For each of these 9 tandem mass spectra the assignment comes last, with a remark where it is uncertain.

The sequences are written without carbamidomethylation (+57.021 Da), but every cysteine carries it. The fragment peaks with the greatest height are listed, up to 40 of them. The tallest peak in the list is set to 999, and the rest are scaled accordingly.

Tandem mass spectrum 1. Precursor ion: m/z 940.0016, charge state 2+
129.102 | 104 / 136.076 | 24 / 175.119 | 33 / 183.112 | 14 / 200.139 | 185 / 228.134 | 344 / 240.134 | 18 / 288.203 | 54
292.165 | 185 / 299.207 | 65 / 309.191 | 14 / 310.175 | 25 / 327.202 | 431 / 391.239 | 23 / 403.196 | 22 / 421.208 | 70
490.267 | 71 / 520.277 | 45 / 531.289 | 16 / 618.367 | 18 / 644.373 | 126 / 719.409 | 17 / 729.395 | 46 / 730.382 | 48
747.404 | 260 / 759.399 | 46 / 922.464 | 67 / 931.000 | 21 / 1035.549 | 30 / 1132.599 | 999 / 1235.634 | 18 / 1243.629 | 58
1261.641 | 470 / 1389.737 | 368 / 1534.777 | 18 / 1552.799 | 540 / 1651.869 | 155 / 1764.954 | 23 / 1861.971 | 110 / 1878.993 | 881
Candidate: NLVYKEPLYDINELR 99%
Modifications: none | Bond coverage: 13 of 14 | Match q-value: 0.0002
Interpreted peaks:
- y1, 175.12
- y2, 288.20
- y4, 531.29
- y5, 644.37
- y6, 759.40
- y7, 922.46
- y8, 1035.55
- y9, 1132.60
- y10, 1261.64
- y11, 1389.74
- y12, 1552.80
- y13, 1651.87
- y14, 1764.95
- b2, 228.13
- b3, 327.20
- b4, 490.27
- b5, 618.37
- b6, 747.40
- b10, 1235.63
- y10-H2O, 1243.63
- y12-H2O, 1534.78
- b3-H2O, 309.19
- b3-NH3, 310.18
- b6-H2O, 729.40
- b6-NH3, 730.38
- a2, 200.14
- a3, 299.21
- a6, 719.41
- parent-H2O 2+, 931.00
- parent, 1878.99
- int. YK, 292.17
- int. YKE-H2O, 403.20
- int. YKE, 421.21
- int. VYKE, 520.28
- immonium Y, 136.08

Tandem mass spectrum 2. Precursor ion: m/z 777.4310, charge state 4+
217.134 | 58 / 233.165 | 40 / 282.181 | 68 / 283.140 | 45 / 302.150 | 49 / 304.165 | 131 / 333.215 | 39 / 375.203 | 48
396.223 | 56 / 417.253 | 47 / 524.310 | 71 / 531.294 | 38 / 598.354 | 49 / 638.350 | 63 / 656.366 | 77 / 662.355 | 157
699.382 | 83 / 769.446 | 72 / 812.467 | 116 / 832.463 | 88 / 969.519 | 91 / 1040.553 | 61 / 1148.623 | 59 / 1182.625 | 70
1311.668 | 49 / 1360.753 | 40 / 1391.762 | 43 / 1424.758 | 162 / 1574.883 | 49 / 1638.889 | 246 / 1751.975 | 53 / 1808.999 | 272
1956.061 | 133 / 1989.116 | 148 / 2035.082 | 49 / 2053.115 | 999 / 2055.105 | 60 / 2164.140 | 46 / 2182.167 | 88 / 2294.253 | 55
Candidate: GVFINPAIIEPFGLTLIEAAAHGLPM[Oxidation]VATK 99%
Modifications: oxidation on M26 | Bond coverage: 18 of 29 | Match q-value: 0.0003 | Source protein: Sucrose-phosphate synthase 1 (SPS1, Q94BT0) | Location: 570-599
Interpreted peaks:
- y6, 662.36
- y8, 832.46
- y9, 969.52
- y10, 1040.55
- y12, 1182.63
- y13, 1311.67
- y14, 1424.76
- y16, 1638.89
- y17, 1751.98
- y18, 1809.00
- y19, 1956.06
- y20, 2053.12
- y21, 2182.17
- b3, 304.17
- b4, 417.25
- b5, 531.29
- b7, 699.38
- b8, 812.47
- y6-CH4SO, 598.35
- y14-CH4SO, 1360.75
- y16-CH4SO, 1574.88
- y20-CH4SO, 1989.12
- y21-H2O, 2164.14
- int. PAI, 282.18
- int. NPA, 283.14
- int. PFG, 302.15
- int. FIN, 375.20
- int. INPA, 396.22
- int. PAIIE, 524.31

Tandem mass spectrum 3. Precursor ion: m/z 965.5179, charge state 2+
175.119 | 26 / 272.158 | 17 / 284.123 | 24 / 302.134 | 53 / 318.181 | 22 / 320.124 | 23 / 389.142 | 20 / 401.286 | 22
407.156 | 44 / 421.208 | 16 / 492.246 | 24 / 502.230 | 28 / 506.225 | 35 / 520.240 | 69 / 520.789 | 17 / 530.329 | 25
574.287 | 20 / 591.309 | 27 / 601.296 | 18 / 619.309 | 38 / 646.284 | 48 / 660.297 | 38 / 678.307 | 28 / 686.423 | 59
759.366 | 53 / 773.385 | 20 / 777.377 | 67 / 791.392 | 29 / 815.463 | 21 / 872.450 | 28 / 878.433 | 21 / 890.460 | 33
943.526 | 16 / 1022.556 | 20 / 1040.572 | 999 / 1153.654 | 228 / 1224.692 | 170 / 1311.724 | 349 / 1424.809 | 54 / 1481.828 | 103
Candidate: VSDFGLSALPQEGVELLR 99%
Modifications: none | Bond coverage: 13 of 17 | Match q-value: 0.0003
Interpreted peaks:
- y1, 175.12
- y3, 401.29
- y4, 530.33
- y6, 686.42
- y7, 815.46
- y8, 943.53
- y9, 1040.57
- y9 2+, 520.79
- y10, 1153.65
- y11, 1224.69
- y12, 1311.72
- y13, 1424.81
- y14, 1481.83
- b3, 302.13
- b5, 506.23
- b6, 619.31
- b8, 777.38
- b9, 890.46
- y9-H2O, 1022.56
- b3-H2O, 284.12
- b6-H2O, 601.30
- b8-H2O, 759.37
- a6, 591.31
- int. LSA, 272.16
- int. FGL, 318.18
- int. DFG, 320.12
- int. SDFG, 407.16

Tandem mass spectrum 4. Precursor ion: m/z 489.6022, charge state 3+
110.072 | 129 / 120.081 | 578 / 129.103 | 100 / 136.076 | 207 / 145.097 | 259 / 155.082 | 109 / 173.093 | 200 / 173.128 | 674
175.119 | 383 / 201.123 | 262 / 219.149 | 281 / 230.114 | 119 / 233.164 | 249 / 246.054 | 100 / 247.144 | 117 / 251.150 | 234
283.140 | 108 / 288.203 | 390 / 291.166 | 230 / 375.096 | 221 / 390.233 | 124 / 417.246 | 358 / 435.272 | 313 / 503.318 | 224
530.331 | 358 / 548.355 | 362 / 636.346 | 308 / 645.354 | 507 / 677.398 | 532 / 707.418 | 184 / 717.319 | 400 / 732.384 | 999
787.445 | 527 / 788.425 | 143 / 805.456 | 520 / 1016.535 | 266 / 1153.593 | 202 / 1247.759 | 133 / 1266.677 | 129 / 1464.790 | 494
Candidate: TVLHGQVSDIELR 99%
Modifications: none | Bond coverage: 10 of 12 | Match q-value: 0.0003
Interpreted peaks:
- y1, 175.12
- y2, 288.20
- y3, 417.25
- y4, 530.33
- y5, 645.35
- y6, 732.38
- y9, 1016.54
- y10, 1153.59
- y11, 1266.68
- b2, 201.12
- b6, 636.35
- a2, 173.13
- int. LH, 251.15
- immonium H, 110.07

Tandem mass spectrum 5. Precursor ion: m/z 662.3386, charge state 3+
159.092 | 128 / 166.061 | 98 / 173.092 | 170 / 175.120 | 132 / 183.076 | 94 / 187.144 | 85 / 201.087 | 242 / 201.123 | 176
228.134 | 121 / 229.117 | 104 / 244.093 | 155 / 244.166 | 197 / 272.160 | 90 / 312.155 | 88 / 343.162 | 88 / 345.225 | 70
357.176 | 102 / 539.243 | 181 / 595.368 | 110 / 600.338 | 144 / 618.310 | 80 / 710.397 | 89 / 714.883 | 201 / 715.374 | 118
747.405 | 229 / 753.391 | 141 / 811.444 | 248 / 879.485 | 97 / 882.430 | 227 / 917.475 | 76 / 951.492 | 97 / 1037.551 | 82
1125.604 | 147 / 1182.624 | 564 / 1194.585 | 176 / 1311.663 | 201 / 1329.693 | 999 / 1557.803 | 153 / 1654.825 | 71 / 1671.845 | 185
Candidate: EAFEKAGISTGFFDLQPK 90%
Modifications: none | Bond coverage: 5 of 17 | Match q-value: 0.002
Interpreted peaks:
- y2, 244.17
- y5, 600.34
- y6, 747.41
- y8, 951.49
- b2, 201.09
- b2-H2O, 183.08
- a2, 173.09

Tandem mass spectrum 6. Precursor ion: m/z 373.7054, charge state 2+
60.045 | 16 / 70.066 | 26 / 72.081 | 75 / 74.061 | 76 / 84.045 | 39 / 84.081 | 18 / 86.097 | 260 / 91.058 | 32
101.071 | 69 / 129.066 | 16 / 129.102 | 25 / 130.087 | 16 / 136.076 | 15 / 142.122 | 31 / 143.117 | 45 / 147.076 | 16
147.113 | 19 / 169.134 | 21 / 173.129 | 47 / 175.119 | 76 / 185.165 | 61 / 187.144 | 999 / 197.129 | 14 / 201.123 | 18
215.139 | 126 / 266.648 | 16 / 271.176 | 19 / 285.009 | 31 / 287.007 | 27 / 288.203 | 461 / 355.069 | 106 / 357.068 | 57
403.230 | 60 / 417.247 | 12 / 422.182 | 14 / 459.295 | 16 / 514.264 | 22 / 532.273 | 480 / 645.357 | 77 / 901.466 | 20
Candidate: TLEGAQK 80%
Interpreted peaks:
- y1, 147.11
- y4, 403.23
- y5, 532.27
- y6, 645.36
- b2, 215.14
- y1-H2O, 129.10
- y1-NH3, 130.09
- y5-H2O, 514.26
- b2-H2O, 197.13
- a1, 74.06
- a2, 187.14
- int. GA, 129.07
- immonium E-H2O, 84.05
- immonium K-NH3, 84.08
- immonium L/I, 86.10
- immonium Q, 101.07

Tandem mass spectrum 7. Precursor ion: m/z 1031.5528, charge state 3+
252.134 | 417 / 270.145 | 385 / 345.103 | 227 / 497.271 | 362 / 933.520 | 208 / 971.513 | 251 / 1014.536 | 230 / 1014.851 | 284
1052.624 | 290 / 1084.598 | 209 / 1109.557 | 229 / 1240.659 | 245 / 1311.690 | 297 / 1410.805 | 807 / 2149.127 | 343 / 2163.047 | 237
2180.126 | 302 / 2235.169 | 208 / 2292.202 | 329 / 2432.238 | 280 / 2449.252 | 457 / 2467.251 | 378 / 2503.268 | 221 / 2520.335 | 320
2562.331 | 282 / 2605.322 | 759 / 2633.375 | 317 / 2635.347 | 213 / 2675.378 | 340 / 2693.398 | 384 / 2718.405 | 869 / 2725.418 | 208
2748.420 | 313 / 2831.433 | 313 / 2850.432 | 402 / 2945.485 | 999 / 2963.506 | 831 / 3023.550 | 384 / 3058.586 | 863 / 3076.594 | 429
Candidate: no confident match

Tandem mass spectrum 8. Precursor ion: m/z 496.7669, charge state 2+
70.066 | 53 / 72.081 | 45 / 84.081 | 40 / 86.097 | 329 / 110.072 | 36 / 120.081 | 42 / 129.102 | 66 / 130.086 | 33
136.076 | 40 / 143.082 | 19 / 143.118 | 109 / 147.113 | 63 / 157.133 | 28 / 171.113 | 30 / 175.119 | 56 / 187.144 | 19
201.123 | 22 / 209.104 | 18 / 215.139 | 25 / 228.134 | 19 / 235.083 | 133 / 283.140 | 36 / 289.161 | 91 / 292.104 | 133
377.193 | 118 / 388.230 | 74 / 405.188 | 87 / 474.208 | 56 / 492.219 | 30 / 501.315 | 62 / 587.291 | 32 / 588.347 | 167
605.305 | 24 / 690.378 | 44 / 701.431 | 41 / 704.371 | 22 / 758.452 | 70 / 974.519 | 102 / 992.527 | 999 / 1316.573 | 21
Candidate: unknown

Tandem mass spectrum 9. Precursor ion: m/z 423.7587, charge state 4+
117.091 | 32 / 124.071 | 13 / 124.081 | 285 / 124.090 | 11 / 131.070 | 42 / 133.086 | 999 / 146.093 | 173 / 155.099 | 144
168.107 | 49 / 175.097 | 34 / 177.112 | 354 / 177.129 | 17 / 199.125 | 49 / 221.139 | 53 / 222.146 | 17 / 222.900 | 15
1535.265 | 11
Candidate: none found

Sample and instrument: The sample was obtained from Arabidopsis thaliana. Proteolytic enzyme: trypsin. Measurements were performed with Q Exactive HF as the instrument. The software merged each recognised isotope cluster into one peak at charge 1.